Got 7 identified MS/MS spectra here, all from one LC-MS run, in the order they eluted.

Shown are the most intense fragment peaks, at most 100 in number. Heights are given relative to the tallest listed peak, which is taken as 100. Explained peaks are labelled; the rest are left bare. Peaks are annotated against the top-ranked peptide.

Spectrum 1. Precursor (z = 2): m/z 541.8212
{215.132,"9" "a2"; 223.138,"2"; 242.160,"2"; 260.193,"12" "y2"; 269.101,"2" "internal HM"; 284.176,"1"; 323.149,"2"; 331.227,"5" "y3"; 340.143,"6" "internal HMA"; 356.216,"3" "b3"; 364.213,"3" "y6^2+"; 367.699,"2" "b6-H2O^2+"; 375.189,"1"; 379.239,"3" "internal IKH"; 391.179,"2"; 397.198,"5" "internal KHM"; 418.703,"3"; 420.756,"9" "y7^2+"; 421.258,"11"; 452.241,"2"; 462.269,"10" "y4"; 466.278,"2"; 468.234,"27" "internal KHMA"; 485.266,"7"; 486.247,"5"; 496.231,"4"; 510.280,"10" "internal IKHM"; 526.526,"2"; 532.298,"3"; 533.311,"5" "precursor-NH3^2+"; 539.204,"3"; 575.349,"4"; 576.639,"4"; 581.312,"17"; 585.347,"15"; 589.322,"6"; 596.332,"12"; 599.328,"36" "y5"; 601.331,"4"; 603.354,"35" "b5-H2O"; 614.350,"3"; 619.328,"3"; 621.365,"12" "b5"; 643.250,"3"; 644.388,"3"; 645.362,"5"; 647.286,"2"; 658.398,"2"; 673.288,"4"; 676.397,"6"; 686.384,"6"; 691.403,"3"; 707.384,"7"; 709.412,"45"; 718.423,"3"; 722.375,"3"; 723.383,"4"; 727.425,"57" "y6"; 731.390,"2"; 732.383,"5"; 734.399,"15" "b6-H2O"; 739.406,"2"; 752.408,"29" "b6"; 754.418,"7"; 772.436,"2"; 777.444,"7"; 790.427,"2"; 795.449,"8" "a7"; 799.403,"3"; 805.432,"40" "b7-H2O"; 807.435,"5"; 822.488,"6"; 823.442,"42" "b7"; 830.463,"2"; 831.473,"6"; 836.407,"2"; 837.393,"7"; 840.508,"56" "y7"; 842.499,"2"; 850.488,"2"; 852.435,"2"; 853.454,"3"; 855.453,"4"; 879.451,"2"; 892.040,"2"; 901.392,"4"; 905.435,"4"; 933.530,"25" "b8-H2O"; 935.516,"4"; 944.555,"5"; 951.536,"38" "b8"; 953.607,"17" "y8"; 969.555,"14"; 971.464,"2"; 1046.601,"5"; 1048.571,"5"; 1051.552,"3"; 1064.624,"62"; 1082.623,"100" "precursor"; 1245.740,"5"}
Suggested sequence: EIIKHMAKL (prob. 99%)
Error: -3.6 ppm

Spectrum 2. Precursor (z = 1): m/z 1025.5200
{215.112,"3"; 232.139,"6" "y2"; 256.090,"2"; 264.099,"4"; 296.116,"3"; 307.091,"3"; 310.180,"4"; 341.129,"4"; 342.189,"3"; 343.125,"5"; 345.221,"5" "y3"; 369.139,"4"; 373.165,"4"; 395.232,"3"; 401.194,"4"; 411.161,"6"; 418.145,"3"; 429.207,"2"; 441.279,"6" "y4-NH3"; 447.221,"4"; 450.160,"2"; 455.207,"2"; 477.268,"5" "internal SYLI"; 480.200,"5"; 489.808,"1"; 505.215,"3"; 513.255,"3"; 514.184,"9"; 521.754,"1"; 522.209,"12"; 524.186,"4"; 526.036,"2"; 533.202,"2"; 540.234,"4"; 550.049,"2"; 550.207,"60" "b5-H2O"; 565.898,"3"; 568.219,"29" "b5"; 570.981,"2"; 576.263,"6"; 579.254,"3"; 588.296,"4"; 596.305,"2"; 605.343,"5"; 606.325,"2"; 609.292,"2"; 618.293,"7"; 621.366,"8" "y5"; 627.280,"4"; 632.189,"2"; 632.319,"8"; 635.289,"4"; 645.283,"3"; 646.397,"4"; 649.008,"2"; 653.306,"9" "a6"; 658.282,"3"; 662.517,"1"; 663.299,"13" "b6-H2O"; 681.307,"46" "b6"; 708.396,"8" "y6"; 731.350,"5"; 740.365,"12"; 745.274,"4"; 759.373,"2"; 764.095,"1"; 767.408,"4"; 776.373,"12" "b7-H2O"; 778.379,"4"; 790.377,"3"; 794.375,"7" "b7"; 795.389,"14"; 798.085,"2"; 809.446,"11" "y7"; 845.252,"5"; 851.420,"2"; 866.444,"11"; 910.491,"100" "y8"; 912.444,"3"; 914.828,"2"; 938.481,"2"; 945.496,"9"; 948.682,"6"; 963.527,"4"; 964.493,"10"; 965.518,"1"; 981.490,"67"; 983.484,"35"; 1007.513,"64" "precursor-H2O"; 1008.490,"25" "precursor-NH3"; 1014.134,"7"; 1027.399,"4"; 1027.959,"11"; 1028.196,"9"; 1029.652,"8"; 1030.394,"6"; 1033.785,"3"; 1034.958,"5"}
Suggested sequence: DTTSYLIGR (prob. 99%)
Error: -6.0 ppm

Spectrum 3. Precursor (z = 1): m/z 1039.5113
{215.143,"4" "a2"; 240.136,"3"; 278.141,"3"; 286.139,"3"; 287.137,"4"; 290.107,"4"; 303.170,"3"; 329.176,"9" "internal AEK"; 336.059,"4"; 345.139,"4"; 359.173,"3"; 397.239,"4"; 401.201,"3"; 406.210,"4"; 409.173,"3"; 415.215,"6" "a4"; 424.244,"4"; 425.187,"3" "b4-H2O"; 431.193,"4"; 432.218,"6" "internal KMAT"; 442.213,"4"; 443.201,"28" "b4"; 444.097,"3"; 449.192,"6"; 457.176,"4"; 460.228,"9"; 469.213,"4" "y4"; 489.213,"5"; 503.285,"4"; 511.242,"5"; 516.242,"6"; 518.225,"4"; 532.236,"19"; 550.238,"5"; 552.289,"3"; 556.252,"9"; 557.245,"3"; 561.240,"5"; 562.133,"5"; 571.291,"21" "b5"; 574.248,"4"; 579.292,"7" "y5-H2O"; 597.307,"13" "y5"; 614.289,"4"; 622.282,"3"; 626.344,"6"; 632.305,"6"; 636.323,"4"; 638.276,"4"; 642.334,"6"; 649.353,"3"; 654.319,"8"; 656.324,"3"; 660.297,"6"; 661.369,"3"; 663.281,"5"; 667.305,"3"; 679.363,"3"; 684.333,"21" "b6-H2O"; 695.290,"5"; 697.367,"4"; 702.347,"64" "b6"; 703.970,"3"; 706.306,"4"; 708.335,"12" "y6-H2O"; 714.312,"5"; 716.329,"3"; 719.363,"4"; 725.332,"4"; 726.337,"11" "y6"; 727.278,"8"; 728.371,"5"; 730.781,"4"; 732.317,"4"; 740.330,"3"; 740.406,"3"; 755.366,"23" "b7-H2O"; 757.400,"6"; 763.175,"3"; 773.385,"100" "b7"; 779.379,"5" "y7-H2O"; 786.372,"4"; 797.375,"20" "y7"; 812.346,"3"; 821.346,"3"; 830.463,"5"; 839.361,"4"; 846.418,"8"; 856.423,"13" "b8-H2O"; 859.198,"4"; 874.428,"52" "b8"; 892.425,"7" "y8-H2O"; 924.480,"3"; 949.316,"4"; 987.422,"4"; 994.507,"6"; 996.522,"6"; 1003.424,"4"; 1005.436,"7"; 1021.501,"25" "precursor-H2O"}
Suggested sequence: EIAEKMATF (prob. 99%)
Error: -1.5 ppm

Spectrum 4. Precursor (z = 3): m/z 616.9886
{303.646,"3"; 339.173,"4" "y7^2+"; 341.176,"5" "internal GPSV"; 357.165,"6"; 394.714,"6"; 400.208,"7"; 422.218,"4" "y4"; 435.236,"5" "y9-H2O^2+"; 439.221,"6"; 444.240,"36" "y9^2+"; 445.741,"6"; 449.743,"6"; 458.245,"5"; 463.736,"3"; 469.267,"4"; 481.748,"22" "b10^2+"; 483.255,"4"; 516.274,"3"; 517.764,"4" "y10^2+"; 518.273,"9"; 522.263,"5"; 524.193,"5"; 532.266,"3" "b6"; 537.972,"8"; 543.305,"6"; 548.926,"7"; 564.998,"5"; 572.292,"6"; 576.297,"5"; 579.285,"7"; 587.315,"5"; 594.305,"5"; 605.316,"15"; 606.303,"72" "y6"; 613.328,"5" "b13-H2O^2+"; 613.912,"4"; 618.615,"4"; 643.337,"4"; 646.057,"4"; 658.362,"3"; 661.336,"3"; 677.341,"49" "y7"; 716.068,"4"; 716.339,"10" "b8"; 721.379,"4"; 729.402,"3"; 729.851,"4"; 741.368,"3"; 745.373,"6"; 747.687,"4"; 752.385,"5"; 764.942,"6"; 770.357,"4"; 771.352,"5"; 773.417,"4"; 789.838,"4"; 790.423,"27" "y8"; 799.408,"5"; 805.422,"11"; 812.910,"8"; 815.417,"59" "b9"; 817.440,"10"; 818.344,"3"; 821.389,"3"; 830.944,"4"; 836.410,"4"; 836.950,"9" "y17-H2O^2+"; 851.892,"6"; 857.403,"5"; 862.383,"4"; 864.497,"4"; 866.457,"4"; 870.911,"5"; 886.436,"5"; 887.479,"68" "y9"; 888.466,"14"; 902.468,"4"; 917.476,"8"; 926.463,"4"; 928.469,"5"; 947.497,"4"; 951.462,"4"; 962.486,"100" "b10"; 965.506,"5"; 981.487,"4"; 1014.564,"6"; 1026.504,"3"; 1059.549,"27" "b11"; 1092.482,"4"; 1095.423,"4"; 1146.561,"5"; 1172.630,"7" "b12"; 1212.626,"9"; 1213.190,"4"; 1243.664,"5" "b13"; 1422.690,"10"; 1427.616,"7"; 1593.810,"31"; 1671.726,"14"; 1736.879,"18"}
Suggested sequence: SASTKGPSVFPLAPSSKST (prob. 90%)
Error: -10.2 ppm

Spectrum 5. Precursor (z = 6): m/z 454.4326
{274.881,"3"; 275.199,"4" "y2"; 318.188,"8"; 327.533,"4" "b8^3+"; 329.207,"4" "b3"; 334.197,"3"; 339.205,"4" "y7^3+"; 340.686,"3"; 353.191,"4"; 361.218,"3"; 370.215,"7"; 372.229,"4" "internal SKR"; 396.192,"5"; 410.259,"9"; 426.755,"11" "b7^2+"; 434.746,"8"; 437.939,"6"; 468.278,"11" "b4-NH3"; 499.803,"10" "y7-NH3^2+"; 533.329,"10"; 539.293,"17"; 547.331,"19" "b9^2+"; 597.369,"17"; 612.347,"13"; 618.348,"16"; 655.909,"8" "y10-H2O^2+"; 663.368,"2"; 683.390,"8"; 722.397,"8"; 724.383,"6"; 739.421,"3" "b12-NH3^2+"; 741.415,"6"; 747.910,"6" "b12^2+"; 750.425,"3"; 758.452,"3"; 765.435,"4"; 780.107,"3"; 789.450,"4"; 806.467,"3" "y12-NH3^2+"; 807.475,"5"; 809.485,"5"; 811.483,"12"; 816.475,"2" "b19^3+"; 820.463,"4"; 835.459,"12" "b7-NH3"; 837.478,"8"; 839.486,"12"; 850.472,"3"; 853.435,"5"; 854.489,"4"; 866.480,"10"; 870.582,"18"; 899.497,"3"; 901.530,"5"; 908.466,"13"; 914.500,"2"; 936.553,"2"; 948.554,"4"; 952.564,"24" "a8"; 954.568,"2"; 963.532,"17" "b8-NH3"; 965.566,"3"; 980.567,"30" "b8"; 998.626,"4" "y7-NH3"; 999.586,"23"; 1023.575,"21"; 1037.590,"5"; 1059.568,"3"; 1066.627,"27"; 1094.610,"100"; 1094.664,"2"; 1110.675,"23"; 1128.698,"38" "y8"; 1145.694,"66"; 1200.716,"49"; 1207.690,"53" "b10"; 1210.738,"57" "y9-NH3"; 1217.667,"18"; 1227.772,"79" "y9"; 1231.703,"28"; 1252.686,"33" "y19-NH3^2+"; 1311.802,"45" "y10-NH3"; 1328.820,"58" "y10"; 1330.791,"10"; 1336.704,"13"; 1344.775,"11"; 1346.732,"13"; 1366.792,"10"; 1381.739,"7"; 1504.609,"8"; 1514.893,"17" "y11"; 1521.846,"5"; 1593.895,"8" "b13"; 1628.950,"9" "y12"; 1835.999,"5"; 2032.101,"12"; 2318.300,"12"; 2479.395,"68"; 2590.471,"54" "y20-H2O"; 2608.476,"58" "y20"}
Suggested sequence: LSKRNPRQINWTVLYRRKHKK (prob. 99%)
Error: -15.4 ppm

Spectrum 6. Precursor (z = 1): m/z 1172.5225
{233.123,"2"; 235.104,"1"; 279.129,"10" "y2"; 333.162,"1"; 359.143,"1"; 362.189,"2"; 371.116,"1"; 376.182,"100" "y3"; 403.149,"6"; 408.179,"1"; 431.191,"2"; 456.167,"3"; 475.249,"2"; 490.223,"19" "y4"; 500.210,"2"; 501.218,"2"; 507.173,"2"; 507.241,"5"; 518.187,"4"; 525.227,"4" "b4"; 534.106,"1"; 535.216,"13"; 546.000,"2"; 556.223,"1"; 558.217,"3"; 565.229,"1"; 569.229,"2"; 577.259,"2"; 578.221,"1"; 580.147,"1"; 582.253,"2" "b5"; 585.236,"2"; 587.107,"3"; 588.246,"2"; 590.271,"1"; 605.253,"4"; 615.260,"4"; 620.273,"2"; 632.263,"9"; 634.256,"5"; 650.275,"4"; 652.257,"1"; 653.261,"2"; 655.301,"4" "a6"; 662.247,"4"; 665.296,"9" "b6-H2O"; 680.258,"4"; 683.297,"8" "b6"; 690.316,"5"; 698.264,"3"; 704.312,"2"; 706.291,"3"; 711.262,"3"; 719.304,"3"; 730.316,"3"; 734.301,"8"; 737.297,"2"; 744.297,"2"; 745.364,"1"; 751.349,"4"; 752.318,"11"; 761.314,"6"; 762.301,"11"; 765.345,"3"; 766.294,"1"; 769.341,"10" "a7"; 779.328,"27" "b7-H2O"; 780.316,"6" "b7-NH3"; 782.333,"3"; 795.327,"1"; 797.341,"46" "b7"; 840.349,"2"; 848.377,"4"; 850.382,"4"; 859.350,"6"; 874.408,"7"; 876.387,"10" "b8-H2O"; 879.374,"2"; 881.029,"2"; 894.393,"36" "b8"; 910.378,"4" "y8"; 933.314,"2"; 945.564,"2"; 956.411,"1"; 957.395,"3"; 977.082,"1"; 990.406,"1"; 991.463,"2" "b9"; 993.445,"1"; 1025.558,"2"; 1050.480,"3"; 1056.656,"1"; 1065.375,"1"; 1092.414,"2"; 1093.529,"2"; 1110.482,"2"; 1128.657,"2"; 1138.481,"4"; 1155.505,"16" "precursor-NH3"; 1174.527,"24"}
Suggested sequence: YVFDGTNPPY (prob. 99%)
Error: -2.9 ppm

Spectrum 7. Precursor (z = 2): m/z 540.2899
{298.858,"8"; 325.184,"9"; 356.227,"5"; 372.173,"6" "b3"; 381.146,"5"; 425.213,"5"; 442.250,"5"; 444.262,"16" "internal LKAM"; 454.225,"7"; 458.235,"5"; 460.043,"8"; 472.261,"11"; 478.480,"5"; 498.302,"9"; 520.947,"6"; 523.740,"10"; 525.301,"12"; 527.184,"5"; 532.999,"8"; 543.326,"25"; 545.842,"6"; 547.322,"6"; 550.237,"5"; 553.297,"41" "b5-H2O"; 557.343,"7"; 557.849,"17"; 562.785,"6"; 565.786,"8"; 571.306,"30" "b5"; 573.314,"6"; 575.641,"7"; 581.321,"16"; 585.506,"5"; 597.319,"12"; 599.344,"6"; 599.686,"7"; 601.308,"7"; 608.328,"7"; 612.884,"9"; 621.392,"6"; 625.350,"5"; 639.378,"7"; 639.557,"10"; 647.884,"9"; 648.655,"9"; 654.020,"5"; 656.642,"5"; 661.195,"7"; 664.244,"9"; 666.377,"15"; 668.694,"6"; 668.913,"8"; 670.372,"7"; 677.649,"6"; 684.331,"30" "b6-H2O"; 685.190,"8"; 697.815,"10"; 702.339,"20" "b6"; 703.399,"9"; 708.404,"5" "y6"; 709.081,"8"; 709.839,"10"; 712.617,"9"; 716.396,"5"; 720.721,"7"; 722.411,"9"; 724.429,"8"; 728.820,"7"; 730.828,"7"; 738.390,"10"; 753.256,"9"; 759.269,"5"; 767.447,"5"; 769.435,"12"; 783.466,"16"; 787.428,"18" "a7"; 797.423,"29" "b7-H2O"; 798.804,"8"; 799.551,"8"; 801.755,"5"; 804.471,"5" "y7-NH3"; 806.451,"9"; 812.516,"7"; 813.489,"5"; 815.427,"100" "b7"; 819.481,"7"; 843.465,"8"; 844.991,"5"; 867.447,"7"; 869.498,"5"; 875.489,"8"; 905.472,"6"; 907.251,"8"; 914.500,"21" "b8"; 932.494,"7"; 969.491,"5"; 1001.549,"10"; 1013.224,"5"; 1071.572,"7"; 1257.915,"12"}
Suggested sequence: EELKAMLVF (prob. 99%)
Error: -7.4 ppm

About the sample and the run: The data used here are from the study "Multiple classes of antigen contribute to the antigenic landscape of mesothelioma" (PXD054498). The origin of the sample is Homo sapiens. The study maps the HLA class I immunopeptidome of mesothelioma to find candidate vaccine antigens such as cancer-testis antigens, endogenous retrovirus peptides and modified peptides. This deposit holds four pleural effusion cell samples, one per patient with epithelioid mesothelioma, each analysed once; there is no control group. Sample conditions: material: pleural effusion cells; clinical group: epithelioid malignant pleural mesothelioma; extract: HLA class I peptides (W6/32 immunoprecipitation). No protease was used to prepare these peptides. Which instrument? Bruker Daltonics timsTOF series.